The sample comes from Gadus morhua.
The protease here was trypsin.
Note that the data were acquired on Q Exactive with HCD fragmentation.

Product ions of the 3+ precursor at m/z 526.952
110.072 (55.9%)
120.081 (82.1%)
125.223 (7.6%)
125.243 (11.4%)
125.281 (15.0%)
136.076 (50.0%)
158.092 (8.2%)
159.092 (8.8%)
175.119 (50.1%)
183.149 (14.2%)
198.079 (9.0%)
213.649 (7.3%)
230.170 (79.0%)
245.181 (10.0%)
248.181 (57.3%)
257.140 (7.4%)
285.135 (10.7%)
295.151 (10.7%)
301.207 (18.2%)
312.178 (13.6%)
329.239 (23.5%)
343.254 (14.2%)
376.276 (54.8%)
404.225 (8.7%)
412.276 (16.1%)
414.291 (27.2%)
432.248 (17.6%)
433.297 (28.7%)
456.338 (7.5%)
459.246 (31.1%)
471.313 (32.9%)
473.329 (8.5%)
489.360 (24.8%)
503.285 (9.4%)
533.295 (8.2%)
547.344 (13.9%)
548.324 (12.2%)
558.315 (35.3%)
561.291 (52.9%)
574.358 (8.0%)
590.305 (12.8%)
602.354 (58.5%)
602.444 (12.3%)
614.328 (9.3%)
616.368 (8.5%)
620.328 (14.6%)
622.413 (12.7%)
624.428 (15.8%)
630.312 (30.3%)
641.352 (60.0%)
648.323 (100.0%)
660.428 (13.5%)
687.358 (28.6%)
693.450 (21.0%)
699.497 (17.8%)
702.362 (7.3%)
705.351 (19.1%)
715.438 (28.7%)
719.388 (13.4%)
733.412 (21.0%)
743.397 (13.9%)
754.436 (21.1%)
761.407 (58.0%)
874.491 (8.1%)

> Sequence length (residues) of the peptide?
Residues: 11.

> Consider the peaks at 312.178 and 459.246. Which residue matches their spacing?
The difference is 147.068, which corresponds to phenylalanine (F), residue mass 147.068.

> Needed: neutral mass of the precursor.
Evaluating 3 × (m/z − 1.00728) gives 1577.834 Da.

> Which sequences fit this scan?
[TMT6plex]-AMESLIM[Oxidation]VFHR (0.99)

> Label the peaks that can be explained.
175.12 is y1, 312.18 is y2, 459.25 is y3, 558.32 is y4, 705.35 is y5, 301.21 is b1, 432.25 is b2, 561.29 is b3, 648.32 is b4, 761.41 is b5, 874.49 is b6, 158.09 is y1-17, 295.15 is y2-17, 641.35 is y5-64, 754.44 is y6-64, 630.31 is b4-18, 743.40 is b5-18, 533.30 is a3, 620.33 is a4, 733.41 is a5, 110.07 is H immonium, 120.08 is F immonium, 230.17 is tag ion

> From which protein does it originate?
Protein S100 (s100a10a, A0A8C5AZX1), residues 8 to 18.

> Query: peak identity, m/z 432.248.
The peak at m/z 432.248 is b2: the first 2 residues (AM), charge 1+.

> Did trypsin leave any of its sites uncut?
None.

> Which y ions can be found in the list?
y1, y2, y3, y4 and y5.